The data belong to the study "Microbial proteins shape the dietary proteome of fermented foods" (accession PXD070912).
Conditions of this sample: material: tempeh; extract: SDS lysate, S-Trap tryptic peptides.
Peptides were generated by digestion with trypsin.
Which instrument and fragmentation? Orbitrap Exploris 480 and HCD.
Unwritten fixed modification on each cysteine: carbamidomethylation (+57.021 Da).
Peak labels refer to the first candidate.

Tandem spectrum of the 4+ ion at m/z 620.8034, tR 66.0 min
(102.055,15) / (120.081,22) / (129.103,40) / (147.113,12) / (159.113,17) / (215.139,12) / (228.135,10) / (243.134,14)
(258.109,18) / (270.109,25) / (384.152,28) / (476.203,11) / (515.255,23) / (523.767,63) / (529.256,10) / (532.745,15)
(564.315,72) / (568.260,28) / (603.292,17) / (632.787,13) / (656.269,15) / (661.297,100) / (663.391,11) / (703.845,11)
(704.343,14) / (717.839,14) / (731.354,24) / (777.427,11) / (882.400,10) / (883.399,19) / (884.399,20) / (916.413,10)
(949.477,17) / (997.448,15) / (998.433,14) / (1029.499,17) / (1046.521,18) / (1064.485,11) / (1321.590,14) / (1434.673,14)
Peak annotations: 661.297 -> b(12)++; 564.315 -> y(5); 523.767 -> y(10)++; 129.103 -> y(1)-H2O; 568.260 -> b(10)++; 384.152 -> int PGDN; 270.109 -> int PGD; 515.255 -> y(10)-NH3++; 120.081 -> imm. F; 1046.521 -> y(10); 949.477 -> y(9); 159.113 -> a(2); 1029.499 -> y(10)-NH3; 102.055 -> imm. E; 717.839 -> b(13)++; 1321.590 -> b(12); 1434.673 -> b(13); 632.787 -> b(11)++; 147.113 -> y(1); 215.139 -> int LT; 777.427 -> y(7)
First choice: SVEMHHEALTEGLPGDNVGFNVK
Match confidence: weak
Also possible: none found
Measured neutral mass: 2479.184 Da